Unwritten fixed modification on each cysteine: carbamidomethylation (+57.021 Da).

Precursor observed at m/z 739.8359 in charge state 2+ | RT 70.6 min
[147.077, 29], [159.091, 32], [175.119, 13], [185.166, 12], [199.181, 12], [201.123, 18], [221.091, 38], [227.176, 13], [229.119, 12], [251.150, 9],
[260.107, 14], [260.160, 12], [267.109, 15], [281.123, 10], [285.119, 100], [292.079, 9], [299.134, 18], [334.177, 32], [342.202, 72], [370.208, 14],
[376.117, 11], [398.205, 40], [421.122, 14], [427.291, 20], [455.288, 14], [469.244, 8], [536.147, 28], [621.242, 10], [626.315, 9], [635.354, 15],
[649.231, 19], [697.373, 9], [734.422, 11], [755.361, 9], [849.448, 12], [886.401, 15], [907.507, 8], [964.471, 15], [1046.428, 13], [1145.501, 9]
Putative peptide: YGIVCMEDLIHE (near certain)
Mods: only the fixed ones | Molecular formula: C64H99N15O21S2 | Calculated monoisotopic mass: 1477.6581 Da | Error: -0.6 ppm | Matched intensity: 52% | Cleavages seen: 8 of 11 | Species: Madurella mycetomatis | Observed mass: 1477.657 Da | Termini: one end was not made by the enzyme
Annotated peaks:
- 285.119: y(2)
- 342.202: DLI internal
- 398.205: y(3)
- 221.091: b(2)
- 334.177: b(3)
- 536.147: CMED internal
- 886.401: y(7)
- 267.109: y(2)-H2O
- 421.122: CME internal
- 1046.428: y(8)
- 376.117: MED internal
- 626.315: y(5)
- 1145.501: y(9)
- 755.361: y(6)

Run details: Material from Madurella mycetomatis was analysed. Experimental condition: strain: MM55; material: mycelia; treatment: iron limitation; time: 7 days; medium: iron-deplete yeast nitrogen base with glucose and glutamine, pH 6.5; extract: SDS lysate, FASP tryptic digest. Proteins were subjected to digestion with trypsin. Spectra were acquired by HCD fragmentation; the instrument was Q Exactive.